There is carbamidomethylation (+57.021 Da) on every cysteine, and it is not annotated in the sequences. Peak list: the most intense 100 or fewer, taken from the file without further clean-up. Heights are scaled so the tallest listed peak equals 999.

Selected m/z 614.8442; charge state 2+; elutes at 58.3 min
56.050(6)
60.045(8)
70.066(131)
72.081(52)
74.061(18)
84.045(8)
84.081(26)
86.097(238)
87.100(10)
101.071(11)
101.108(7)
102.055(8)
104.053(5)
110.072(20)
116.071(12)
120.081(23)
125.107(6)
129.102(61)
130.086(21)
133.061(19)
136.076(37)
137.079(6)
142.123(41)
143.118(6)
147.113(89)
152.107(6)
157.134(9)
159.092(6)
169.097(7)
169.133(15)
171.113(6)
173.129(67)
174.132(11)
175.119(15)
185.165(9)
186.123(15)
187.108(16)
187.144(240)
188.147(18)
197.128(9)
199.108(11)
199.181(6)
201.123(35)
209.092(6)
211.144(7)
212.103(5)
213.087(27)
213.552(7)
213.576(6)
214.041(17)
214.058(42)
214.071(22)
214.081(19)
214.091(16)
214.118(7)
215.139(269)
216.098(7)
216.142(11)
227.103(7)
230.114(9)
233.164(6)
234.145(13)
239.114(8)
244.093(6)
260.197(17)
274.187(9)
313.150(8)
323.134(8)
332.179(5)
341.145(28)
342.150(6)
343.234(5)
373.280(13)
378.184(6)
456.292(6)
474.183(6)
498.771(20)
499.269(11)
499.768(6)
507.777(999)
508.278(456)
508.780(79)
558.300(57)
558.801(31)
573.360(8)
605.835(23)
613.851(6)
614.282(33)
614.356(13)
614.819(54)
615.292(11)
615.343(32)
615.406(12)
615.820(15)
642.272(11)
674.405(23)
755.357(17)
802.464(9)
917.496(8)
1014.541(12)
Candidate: ITPDQTAEIIK, probability 0.99
Modifications: none; Elemental formula: C54H93N13O19; Theoretical neutral mass: 1227.6711 Da; Precursor error: +2.3 ppm; Cleavages seen: 9 of 10; Protein match: Argonaute (CNAG_04609, J9VW13); Protein positions: 414-424; Taxon: Cryptococcus neoformans; Precursor neutral mass: 1227.674 Da; Order not fixed by the main ion series: A7-E8
Matched peaks: 70.066 is imm(P), 74.061 is imm(T), 84.045 is imm(E-H2O), 84.081 is imm(K-NH3), 86.097 is imm(L/I), 87.100 is imm(L/I) isotope, 101.071 is imm(Q), 101.108 is imm(K), 102.055 is imm(E), 129.102 is y1-H2O, 130.086 is y1-NH3, 147.113 is y1, 171.113 is internal-TP-CO, 187.144 is a2, 188.147 is a2 isotope, 197.128 is b2-H2O, 199.108 is internal-TP, 212.103 is internal-QT-H2O, 213.087 is internal-PD, 215.139 is b2, 216.098 is internal-DQ-CO, 216.142 is b2 isotope, 230.114 is internal-QT, 244.093 is internal-DQ, 260.197 is y2, 341.145 is internal-PDQ, 342.150 is internal-PDQ isotope, 373.280 is y3, 498.771 is y9-H2O²⁺, 499.269 is y9-H2O²⁺ isotope, 499.768 is y9-H2O²⁺ 2nd isotope, 507.777 is y9²⁺, 508.278 is y9²⁺ isotope, 508.780 is y9²⁺ 2nd isotope, 558.300 is y10²⁺, 558.801 is y10²⁺ isotope, 573.360 is y5, 605.835 is prec-H2O²⁺, 642.272 is internal-PDQTAE, 674.405 is y6, 802.464 is y7, 917.496 is y8, 1014.541 is y9

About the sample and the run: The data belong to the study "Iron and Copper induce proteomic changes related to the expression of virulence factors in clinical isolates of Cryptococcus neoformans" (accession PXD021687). The sample originates from Cryptococcus neoformans VNI. Protein cleavage by trypsin. The instrument in this experiment was Q Exactive HF.